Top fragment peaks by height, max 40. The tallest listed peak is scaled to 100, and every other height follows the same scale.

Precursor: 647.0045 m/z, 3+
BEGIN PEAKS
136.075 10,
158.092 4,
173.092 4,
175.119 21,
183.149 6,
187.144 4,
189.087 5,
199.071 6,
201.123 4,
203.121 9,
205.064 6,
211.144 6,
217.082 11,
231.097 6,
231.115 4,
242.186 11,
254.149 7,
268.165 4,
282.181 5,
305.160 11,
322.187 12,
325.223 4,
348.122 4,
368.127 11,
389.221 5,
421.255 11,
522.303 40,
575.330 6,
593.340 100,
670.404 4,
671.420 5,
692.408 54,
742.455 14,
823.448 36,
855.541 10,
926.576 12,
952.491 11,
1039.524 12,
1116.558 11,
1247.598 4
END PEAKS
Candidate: LKM(ox)PLATESEMVATVFR (secure)
Mods: oxidation on M3
Formula: C85H143N21O26S2
Theoretical neutral mass: 1937.9955 Da
Mass error: -2.0 ppm
Matched intensity: 83%
Cleavages seen: 11 of 16
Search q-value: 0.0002
Organism: Acetivibrio thermocellus
Neutral mass: 1937.992 Da
Order taken from the database: L1-K2, P4-E8
Fragment annotation: {"175.12": "y1", "322.19": "y2", "421.26": "y3", "522.30": "y4", "593.34": "y5", "692.41": "y6", "823.45": "y7", "952.49": "y8", "1039.52": "y9", "242.19": "b2", "389.22": "b3", "1116.56": "b10", "1247.60": "b11", "158.09": "y1-NH3", "305.16": "y2-NH3", "575.33": "y5-H2O", "325.22": "b3-CH4SO", "173.09": "int(AT)", "183.15": "int(PL-CO)", "189.09": "int(ES-CO)", "199.07": "int(ES-H2O)", "201.12": "int(TV)", "203.12": "int(MV-CO)", "211.14": "int(PL)", "217.08": "int(ES)", "231.10": "int(TE)", "231.12": "int(MV)", "282.18": "int(PLA)", "348.12": "int(SEM)"}

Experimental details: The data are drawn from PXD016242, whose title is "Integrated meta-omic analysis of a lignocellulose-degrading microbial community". Sample details: organism: SEM1b microbial consortium (Ruminiclostridium thermocellum, Coprothermobacter proteolyticus, Methanothermobacter thermautotrophicus and others); material: cells from culture; medium: spruce cellulose medium; time: 18 h. Proteolytic enzyme: trypsin. Instrument: Q Exactive; fragmentation: HCD.